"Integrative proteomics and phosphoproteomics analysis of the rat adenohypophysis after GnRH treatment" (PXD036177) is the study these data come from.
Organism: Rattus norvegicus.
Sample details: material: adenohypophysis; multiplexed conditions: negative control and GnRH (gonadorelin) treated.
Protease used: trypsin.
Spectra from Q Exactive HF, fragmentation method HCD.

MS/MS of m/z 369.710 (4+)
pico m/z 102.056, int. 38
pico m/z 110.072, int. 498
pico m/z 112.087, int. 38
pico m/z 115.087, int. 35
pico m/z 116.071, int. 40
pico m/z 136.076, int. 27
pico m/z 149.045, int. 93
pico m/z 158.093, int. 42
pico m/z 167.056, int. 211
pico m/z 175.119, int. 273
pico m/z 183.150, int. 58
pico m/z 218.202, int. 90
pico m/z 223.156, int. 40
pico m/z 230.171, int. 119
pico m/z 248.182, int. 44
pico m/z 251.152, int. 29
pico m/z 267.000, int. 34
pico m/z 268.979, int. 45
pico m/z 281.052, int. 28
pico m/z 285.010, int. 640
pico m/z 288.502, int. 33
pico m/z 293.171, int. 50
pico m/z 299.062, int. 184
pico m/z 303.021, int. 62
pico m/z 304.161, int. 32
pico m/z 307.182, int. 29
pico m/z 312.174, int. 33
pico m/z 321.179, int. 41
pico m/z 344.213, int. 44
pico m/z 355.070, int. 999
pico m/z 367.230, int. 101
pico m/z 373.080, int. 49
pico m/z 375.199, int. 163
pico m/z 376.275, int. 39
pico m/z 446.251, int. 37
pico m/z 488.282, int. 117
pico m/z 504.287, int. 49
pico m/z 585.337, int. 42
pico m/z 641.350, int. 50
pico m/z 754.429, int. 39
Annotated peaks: 175.119 = y1, 304.161 = y2, 375.199 = y3, 488.282 = y4, 585.337 = y5, 293.171 = y5 2+, 367.230 = b1, 504.287 = b2, 641.350 = b3, 321.179 = b3 2+, 754.429 = b4, 446.251 = b5 2+, 158.093 = y1-NH3, 312.174 = b3-H2O 2+, 102.056 = imm(E), 110.072 = imm(H), 112.087 = imm(R-NH3), 230.171 = cleaved tag
Call: [TMT6plex]-HHHLHPLAER - 99%
Bond coverage: 9 of 9
Species: Rattus norvegicus
Precursor neutral mass: 1474.811 Da
Stretches of unproven order: none